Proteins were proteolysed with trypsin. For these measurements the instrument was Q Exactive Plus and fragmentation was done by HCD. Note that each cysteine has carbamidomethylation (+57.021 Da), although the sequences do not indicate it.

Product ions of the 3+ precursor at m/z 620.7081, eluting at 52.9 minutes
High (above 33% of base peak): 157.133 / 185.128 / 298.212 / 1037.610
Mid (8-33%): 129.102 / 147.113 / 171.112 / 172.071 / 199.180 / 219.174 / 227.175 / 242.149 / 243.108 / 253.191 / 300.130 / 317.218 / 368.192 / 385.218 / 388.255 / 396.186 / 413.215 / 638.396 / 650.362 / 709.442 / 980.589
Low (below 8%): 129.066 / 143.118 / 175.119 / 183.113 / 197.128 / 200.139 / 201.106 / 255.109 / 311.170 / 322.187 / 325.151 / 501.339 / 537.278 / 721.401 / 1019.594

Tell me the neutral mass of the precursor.
Neutral mass: 1859.102 Da; formula: (m/z − 1.00728) × 3.

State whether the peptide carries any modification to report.
Modifications to report: none.

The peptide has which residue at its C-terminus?
Lysine, written K.

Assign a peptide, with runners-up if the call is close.
1. IALIGAGNIGGTLAHLAGLK	confident

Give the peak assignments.
147.113  y1 +K
317.218  y3 +GL
388.255  y4 +A
501.339  y5 +L
638.396  y6 +H
980.589  y10
1037.610  y11 +G
185.128  b2 +IA
298.212  b3 +L
129.102  y1-H2O
1019.594  y11-H2O
157.133  a2
129.066  GA internal
143.118  IG-CO internal
171.112  IG internal
172.071  GN internal
199.180  LI-CO internal
227.175  LI internal
242.149  IGA internal
243.108  AGN internal
300.130  GAGN internal
322.187  LAH internal

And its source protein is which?
Malate dehydrogenase (mdh, A0A9W6GSR8, Methylocystis echinoides), residues 6 to 25; it is shared, with other genes numbering 1.

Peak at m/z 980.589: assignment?
Ion: y10. m/z: 980.589. Corresponds to the last 10 residues (GTLAHLAGLK), charge 1+.